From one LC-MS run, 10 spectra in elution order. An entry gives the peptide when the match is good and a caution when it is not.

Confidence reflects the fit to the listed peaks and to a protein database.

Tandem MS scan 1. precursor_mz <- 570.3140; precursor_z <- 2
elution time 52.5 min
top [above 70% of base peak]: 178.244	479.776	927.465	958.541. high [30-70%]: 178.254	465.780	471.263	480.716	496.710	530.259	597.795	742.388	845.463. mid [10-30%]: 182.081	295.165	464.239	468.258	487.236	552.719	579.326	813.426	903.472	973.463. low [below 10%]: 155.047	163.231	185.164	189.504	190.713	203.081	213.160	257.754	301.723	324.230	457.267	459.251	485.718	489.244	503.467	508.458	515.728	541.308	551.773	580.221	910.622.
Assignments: 182.081 -> y1, 185.164 -> a2, 213.160 -> b2, 295.165 -> y2, 464.239 -> y7++, 471.263 -> b8-NH3++, 479.776 -> b8++, 579.326 -> y4, 742.388 -> y5, 813.426 -> y6, 845.463 -> b7, 927.465 -> y7, 958.541 -> b8
Call: VLNAYRQLY
Est. probability: 0.99
Runners-up: n/a
Calculated monoisotopic mass: 1138.6135 Da | Precursor mass error: -0.0 ppm | Bond coverage: 6 of 8

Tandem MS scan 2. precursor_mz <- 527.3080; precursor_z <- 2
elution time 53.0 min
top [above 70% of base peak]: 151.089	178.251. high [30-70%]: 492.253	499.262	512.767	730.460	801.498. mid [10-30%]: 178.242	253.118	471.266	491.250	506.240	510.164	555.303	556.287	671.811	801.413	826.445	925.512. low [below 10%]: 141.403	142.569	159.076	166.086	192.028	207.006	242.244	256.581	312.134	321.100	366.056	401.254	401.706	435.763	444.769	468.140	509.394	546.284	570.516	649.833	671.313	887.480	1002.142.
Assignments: 166.086 -> y1, 253.118 -> y2, 401.254 -> b7++, 435.763 -> b8-H2O++, 444.769 -> b8++, 730.460 -> b6, 801.498 -> b7, 826.445 -> y7, 925.512 -> y8
Call: KVKNLFASF
Est. probability: 0.99
Runners-up: n/a
Calculated monoisotopic mass: 1052.6019 Da | Precursor mass error: -0.4 ppm | Bond coverage: 5 of 8

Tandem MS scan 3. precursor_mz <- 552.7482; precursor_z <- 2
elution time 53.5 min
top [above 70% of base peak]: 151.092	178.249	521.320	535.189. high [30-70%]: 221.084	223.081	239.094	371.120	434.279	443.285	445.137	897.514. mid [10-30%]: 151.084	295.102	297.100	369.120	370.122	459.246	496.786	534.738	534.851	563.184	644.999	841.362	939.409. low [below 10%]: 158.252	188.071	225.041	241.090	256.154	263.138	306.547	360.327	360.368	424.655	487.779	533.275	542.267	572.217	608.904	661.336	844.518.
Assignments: 533.275 -> b5, 572.217 -> y4, 661.336 -> b6, 939.409 -> b8
Call: KMSSVQM(+15.99)MF
Est. probability: 0.75
Runners-up: KMSSVQMM(+15.99)F, 0.15
Localization is not certain.

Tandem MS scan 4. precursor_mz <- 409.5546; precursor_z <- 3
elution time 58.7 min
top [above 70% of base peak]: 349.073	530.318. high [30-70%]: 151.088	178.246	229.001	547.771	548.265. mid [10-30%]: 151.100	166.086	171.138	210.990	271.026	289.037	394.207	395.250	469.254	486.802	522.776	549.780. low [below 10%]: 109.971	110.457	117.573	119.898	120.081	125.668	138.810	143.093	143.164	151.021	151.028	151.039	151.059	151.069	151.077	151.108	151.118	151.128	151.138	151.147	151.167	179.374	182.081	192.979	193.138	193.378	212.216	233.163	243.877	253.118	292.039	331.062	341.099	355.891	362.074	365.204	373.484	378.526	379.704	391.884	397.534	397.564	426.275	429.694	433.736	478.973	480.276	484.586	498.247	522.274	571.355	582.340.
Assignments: 120.081 -> imm(F), 166.086 -> y1, 365.204 -> y5++, 379.704 -> b6++, 433.736 -> y6++, 469.254 -> y3, 498.247 -> b4, 522.776 -> b8-NH3++, 549.780 -> y8++, 582.340 -> y4
Call: KTMHFLFRF
Est. probability: 0.99
Runners-up: n/a
Calculated monoisotopic mass: 1225.6430 Da | Precursor mass error: -0.9 ppm | Bond coverage: 6 of 8

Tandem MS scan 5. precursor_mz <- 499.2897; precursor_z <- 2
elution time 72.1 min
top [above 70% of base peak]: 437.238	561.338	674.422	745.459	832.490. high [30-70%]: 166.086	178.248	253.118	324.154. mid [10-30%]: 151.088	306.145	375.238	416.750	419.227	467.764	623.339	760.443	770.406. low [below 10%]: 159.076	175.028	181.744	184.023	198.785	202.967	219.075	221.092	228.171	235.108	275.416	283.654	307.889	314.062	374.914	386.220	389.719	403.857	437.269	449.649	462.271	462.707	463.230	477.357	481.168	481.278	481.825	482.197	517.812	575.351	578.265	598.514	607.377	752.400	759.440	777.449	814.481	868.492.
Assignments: 159.076 -> AS internal, 166.086 -> y1, 228.171 -> b2, 235.108 -> y2-H2O, 253.118 -> y2, 306.145 -> y3-H2O, 324.154 -> y3, 375.238 -> b3, 416.750 -> b8++, 419.227 -> y4-H2O, 437.238 -> y4, 462.271 -> b4, 561.338 -> b5, 623.339 -> y6, 674.422 -> b6, 745.459 -> b7, 752.400 -> y7-H2O, 770.406 -> y7, 814.481 -> b8-H2O, 832.490 -> b8
Call: KVFSVIASF
Est. probability: 0.99
Runners-up: n/a
Calculated monoisotopic mass: 996.5644 Da | Precursor mass error: +0.4 ppm | Bond coverage: 7 of 8

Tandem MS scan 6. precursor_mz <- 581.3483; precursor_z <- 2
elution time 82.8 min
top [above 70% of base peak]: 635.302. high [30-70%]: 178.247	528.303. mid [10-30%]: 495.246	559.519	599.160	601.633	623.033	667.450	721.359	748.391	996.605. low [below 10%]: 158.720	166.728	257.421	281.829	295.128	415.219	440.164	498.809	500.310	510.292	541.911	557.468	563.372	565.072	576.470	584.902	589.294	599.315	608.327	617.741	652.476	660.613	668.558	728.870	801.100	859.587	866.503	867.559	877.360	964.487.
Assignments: 295.128 -> y2, 495.246 -> y4, 498.809 -> b9++, 608.327 -> y5, 667.450 -> b6, 867.559 -> b8, 996.605 -> b9
Call: KVLNVISLEF
Est. probability: 0.90
Runners-up: n/a
Calculated monoisotopic mass: 1160.6805 Da | Precursor mass error: +1.3 ppm | Bond coverage: 4 of 9

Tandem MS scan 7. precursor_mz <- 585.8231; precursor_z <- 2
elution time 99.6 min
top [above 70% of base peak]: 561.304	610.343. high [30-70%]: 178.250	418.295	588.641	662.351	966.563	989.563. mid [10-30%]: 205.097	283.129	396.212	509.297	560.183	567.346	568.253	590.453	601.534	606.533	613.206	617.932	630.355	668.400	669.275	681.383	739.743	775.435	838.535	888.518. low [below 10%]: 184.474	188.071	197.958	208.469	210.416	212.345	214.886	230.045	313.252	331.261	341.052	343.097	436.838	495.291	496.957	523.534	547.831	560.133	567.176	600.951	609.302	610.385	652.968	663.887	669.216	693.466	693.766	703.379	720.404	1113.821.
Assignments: 283.129 -> y2, 396.212 -> y3, 509.297 -> y4, 561.304 -> b6, 610.343 -> y5, 662.351 -> b7, 681.383 -> y6, 775.435 -> b8, 888.518 -> b9, 989.563 -> b10
Call: AIFSAATLLTY
Est. probability: 0.99
Runners-up: n/a
Calculated monoisotopic mass: 1169.6332 Da | Precursor mass error: -1.3 ppm | Bond coverage: 6 of 10

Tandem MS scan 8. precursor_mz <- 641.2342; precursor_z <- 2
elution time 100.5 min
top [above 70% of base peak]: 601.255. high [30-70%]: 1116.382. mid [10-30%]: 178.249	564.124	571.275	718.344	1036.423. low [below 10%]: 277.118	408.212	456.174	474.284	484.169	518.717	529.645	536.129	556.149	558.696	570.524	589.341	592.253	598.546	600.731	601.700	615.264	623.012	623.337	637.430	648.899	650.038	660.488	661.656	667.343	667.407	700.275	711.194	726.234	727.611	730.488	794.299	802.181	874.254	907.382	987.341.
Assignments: none
Call: none found

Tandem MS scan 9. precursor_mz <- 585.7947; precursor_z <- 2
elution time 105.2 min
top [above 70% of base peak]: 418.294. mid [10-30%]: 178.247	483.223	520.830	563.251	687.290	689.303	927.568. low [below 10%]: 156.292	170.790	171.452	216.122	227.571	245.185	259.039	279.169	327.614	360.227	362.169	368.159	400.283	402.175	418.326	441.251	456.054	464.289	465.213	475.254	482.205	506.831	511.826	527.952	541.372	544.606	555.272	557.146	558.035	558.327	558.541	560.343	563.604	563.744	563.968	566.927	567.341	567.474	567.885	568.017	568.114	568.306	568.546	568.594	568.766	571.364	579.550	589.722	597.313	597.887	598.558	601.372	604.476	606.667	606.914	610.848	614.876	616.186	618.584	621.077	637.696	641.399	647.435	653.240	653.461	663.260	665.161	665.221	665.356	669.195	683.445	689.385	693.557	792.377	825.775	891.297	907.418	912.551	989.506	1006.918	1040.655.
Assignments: 362.169 -> b3, 368.159 -> y2, 475.254 -> b4, 482.205 -> y3, 689.385 -> b6, 907.418 -> y7-NH3, 989.506 -> b8
Call: FVDILTNWY
Est. probability: 0.90
Runners-up: n/a
Calculated monoisotopic mass: 1169.5757 Da | Precursor mass error: -0.7 ppm | Bond coverage: 5 of 8
Probable second peptide in the scan: KLSLVAAMLLL (2+, m/z 586.38): 245.185 -> y2, 541.372 -> b5, 560.343 -> y5, 683.445 -> b7, 927.568 -> b9, 1040.655 -> b10

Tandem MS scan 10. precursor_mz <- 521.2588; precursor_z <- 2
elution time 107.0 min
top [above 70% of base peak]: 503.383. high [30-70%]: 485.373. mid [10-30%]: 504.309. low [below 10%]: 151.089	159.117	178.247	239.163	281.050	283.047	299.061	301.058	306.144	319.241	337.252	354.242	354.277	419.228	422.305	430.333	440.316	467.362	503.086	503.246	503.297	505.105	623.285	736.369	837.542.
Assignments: 306.144 -> y2, 419.228 -> y3, 623.285 -> b6, 736.369 -> b7
Call: GSMFSLITW
Est. probability: 0.60
Runners-up: YAALSLSETS, 0.10
The evidence is split between these peptides.

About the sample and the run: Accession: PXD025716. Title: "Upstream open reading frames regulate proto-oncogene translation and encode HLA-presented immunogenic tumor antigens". Taxonomy: Homo sapiens. Sample details: material: CD34-enriched hematopoietic progenitor cells from mobilized blood; clinical group: benign (no hematological malignancy); extract: HLA class I peptides (W6/32 immunoaffinity); method: nano-LC-MS/MS, Orbitrap Fusion Lumos, CID, positive. The experiment did not involve protease digestion of the sample. The peptide ions were fragmented by CID.